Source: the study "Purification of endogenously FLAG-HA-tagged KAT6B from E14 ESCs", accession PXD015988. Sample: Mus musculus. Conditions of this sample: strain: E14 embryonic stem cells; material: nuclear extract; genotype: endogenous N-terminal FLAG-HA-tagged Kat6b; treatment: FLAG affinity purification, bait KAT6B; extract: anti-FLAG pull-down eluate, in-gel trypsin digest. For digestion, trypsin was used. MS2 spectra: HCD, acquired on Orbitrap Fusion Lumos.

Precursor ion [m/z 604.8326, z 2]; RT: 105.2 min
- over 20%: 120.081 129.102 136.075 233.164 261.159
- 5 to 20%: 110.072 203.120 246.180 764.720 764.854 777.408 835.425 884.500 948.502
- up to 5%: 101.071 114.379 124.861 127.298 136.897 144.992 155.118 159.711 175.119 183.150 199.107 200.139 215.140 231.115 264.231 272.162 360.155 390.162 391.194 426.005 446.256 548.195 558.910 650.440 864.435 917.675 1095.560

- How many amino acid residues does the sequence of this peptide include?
  10 residues in total.

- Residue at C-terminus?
  V (valine).

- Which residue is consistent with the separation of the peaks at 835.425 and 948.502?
  Between the peaks lies a gap of 113.077, matching leucine or isoleucine (L/I), for which the residue mass is 113.084.

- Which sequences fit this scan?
  LFLEM(ox)LEAKV
Chance of being right: 99%

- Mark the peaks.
  immonium F (120.081) | internal AK (200.139) | a2 (233.164) | y2 (246.180) | b2 (261.159) | y4 (446.256) | y7 (835.425) | y8-64 (884.500) | y8 (948.502) | y9 (1095.560)

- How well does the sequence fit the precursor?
  The computed m/z is 604.8334; the error is therefore -1.3 ppm.

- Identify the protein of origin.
  Steroid hormone receptor ERR2 (Esrrb, Q61539), residues 424 to 433 (shared; other genes: 1).

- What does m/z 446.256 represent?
  m/z 446.256 is assigned as y4, that is, the last 4 residues (EAKV), charge 1+.

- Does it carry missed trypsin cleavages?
  Count: 1. Location: after K9.